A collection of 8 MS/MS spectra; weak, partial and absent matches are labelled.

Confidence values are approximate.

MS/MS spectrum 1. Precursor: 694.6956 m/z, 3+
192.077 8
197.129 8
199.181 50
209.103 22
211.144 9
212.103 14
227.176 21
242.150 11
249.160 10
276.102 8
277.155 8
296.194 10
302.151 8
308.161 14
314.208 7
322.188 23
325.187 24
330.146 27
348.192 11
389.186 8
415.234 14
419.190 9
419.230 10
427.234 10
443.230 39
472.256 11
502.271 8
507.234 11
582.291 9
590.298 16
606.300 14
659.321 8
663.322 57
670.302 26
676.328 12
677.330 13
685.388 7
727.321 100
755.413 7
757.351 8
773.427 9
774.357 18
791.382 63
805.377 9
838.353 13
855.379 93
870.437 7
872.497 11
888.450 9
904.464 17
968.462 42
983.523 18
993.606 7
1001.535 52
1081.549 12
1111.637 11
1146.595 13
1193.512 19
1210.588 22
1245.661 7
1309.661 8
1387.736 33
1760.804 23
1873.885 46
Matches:
1. LISMGLSAVEIIQGYNM[Oxidation]AR (prob. 0.99)
Modifications: oxidation on M17
Formula: C90H152N24O28S2
Mass error: +0.0 ppm
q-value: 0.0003
Peak assignments: a2 at 199.181 | b2 at 227.176 | int(IQ) at 242.150 | int(SMG) at 276.102 | b3-H2O at 296.194 | b3 at 314.208 | int(ISMG) at 389.186 | b4-H2O at 427.234 | b5 at 502.271 | y4 at 507.234 | y16(3+) at 590.298 | y5-CH4SO at 606.300 | y6-CH4SO at 663.322 | y5 at 670.302 | y6 at 727.321 | b8-H2O at 755.413 | b8 at 773.427 | y7-CH4SO at 791.382 | y7-NH3 at 838.353 | y7 at 855.379 | b9 at 872.497 | y8-CH4SO at 904.464 | y8 at 968.462 | b10-H2O at 983.523 | b10 at 1001.535 | y9 at 1081.549 | y10-CH4SO at 1146.595 | y10 at 1210.588 | y11-CH4SO at 1245.661 | y11 at 1309.661

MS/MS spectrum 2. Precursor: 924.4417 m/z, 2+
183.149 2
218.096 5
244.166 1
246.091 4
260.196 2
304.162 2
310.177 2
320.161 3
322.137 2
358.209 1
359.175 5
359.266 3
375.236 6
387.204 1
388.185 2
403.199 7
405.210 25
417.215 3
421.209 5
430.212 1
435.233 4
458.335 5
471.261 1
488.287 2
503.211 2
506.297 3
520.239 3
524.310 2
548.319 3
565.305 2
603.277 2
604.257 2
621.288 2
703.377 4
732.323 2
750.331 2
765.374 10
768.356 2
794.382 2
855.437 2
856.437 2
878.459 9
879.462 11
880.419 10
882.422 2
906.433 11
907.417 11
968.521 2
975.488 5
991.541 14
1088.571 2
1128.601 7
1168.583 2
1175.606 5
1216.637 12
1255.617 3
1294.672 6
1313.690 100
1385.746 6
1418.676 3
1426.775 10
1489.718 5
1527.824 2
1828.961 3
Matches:
1. NMIAYSNESNSLTIYK (prob. 0.90)
Modifications: none
Formula: C80H126N20O28S
Mass error: -4.5 ppm
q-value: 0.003
Peak assignments: a2 at 218.096 | b2 at 246.091 | y2 at 310.177 | b3 at 359.175 | b4 at 430.212 | y4-H2O at 506.297 | y4 at 524.310 | y10 at 1168.583 | y11 at 1255.617 | y12 at 1418.676 | y13 at 1489.718

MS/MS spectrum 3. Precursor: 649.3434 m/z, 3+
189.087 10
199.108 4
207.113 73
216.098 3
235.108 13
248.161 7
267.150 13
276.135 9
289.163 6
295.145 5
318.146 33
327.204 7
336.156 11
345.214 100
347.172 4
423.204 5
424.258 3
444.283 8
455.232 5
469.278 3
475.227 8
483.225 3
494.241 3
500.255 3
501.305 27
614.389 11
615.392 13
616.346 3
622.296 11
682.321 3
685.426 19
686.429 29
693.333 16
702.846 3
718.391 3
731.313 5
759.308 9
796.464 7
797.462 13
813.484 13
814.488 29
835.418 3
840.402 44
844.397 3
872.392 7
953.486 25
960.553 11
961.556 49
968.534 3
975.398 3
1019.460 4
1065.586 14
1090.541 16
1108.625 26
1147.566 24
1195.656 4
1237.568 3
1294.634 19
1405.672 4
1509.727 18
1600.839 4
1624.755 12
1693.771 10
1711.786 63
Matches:
1. LSQEFLYPHLNFPNVK (prob. 0.60)
Peak assignments: y6 at 718.391 | y8 at 968.534 | y9 at 1065.586 | y13-NH3 at 1600.839

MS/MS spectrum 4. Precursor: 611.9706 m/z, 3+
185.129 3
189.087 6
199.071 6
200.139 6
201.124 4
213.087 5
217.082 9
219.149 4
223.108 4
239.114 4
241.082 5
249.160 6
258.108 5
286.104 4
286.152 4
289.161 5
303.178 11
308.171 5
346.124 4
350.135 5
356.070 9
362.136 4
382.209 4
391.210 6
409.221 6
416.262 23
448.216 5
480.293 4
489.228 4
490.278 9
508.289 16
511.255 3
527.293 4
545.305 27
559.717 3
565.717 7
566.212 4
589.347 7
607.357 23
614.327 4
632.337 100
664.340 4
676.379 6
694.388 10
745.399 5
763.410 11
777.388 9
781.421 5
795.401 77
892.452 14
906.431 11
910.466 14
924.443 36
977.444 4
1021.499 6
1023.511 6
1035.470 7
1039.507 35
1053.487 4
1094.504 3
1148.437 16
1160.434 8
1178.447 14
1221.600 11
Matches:
1. LGHTVVSSEEYSELQR (prob. 0.99)
Modifications: none
Formula: C78H124N22O29
Mass error: -0.3 ppm
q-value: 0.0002
Peak assignments: int(SE-CO) at 189.087 | int(SE-H2O) at 199.071 | int(TV) at 201.124 | int(SE) at 217.082 | int(HT) at 239.114 | y2-NH3 at 286.152 | y2 at 303.178 | b3 at 308.171 | int(SEE) at 346.124 | b8-H2O(2+) at 382.209 | b8(2+) at 391.210 | b4 at 409.221 | y3 at 416.262 | a5 at 480.293 | b5-H2O at 490.278 | b5 at 508.289 | b10-H2O(2+) at 511.255 | y4-H2O at 527.293 | y4 at 545.305 | b6-H2O at 589.347 | b6 at 607.357 | y5-H2O at 614.327 | y5 at 632.337 | b7-H2O at 676.379 | b7 at 694.388 | b8-H2O at 763.410 | y6-H2O at 777.388 | b8 at 781.421 | y6 at 795.401 | b9-H2O at 892.452 | y7-H2O at 906.431 | b9 at 910.466 | y7 at 924.443 | b10-H2O at 1021.499 | y8-H2O at 1035.470 | b10 at 1039.507 | y8 at 1053.487

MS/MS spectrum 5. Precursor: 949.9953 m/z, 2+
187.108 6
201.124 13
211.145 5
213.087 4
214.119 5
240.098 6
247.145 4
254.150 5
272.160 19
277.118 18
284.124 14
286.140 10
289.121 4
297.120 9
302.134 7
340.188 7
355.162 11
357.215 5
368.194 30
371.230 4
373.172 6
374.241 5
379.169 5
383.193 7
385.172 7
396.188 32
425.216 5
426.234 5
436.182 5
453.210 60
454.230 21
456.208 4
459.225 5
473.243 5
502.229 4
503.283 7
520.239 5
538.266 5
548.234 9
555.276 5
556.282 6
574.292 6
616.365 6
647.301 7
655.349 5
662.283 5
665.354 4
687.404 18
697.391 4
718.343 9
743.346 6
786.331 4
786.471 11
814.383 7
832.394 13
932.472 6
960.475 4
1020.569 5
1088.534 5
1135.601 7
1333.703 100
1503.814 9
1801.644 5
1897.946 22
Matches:
1. [Gln->pyro-Glu]-QQGVGLPTDAYVAIEQVK (prob. 0.99)
Modifications: cyclisation to pyroglutamate on the N-terminus
Formula: C85H135N21O28
Mass error: -1.3 ppm
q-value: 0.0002
Peak assignments: int(LP) at 211.145 | int(GVG) at 214.119 | b2 at 240.098 | b3 at 297.120 | y3-NH3 at 357.215 | a4 at 368.194 | y3 at 374.241 | int(PTDA) at 385.172 | b4 at 396.188 | a5 at 425.216 | b5-NH3 at 436.182 | b5 at 453.210 | y4 at 503.283 | int(PTDAY) at 548.234 | y5 at 616.365 | int(PTDAYV) at 647.301 | y6 at 687.404 | y7 at 786.471 | y9 at 1020.569 | y10 at 1135.601 | y12 at 1333.703 | y14 at 1503.814

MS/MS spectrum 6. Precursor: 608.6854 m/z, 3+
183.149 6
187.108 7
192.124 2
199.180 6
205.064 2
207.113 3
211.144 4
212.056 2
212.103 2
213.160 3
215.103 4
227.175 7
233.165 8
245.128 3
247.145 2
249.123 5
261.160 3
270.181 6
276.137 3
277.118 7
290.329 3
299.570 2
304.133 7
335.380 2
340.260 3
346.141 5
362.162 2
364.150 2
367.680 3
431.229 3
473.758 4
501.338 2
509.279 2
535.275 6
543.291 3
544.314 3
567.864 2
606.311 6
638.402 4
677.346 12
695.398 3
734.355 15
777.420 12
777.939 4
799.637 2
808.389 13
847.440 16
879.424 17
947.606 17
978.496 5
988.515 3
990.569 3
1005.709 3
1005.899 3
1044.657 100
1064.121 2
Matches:
1. GVIFESFPPVLHLQLK (prob. 0.90)
Modifications: none
Formula: C89H138N20O21
Mass error: -0.1 ppm
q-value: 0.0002
Peak assignments: b3 at 270.181 | int(FES-H2O) at 346.141 | int(FES) at 364.150 | y4 at 501.338 | y5 at 638.402 | y12-H2O(2+) at 695.398 | y13(2+) at 777.939 | y8 at 947.606 | y9 at 1044.657

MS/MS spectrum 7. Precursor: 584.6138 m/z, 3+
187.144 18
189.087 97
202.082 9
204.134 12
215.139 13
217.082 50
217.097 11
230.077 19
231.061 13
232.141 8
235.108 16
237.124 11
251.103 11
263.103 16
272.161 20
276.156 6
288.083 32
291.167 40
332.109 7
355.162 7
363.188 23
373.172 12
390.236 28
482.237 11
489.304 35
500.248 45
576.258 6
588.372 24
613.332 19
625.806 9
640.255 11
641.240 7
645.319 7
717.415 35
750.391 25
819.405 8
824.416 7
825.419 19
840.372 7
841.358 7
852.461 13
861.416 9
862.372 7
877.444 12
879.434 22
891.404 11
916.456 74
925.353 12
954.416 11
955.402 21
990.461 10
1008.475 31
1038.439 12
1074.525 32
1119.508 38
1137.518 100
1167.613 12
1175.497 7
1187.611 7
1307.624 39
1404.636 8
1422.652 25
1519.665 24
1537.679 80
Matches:
1. FDNSTLGTPTTHVSM[Oxidation]K (prob. 0.90)
Modifications: oxidation on M15
Formula: C74H118N20O27S
Mass error: -0.0 ppm
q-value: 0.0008
Peak assignments: a2 at 235.108 | b2 at 263.103 | y9-H2O(2+) at 500.248 | y7 at 819.405 | y8-CH4SO at 852.461 | y8 at 916.456 | y10 at 1074.525 | y11 at 1187.611

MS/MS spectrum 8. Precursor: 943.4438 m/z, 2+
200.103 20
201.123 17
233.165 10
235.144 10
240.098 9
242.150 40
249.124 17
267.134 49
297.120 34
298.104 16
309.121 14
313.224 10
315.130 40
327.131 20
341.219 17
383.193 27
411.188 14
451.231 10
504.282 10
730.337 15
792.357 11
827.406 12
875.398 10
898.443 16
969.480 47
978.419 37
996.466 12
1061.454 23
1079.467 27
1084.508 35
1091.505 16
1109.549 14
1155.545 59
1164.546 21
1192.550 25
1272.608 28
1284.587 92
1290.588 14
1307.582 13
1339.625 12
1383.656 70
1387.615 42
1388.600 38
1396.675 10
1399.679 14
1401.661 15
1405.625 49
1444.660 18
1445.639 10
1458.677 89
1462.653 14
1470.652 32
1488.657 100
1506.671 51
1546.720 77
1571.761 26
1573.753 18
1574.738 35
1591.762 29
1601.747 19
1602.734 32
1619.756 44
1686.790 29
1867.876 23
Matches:
1. QADIGEYLRDEDTLFT (prob. 0.99)
Modifications: none
Formula: C82H124N20O31
Mass error: -0.6 ppm
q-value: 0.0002
Peak assignments: b2 at 200.103 | y2-H2O at 249.124 | y2 at 267.134 | b3-H2O at 297.120 | b3-NH3 at 298.104 | b3 at 315.130 | b4-NH3 at 411.188 | b15-NH3(2+) at 875.398 | y8 at 996.466 | y9 at 1109.549 | y10 at 1272.608 | b11 at 1290.588 | y11-H2O at 1383.656 | b12-H2O at 1387.615 | b12-NH3 at 1388.600 | y11 at 1401.661 | b12 at 1405.625 | y12 at 1458.677 | b13-H2O at 1488.657 | b13 at 1506.671 | y13 at 1571.761 | a14 at 1591.762 | b14-H2O at 1601.747 | b14-NH3 at 1602.734 | b14 at 1619.756 | y14 at 1686.790

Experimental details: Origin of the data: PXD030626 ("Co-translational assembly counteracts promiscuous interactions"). Derived from Saccharomyces cerevisiae. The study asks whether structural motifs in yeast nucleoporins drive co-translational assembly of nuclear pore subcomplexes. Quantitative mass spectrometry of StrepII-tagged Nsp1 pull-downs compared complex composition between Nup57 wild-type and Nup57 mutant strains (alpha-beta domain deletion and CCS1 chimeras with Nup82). For digestion, trypsin was used. MS/MS acquired on Orbitrap Fusion Lumos. Where isotope peaks gave a fragment's charge, it was converted to its singly charged m/z.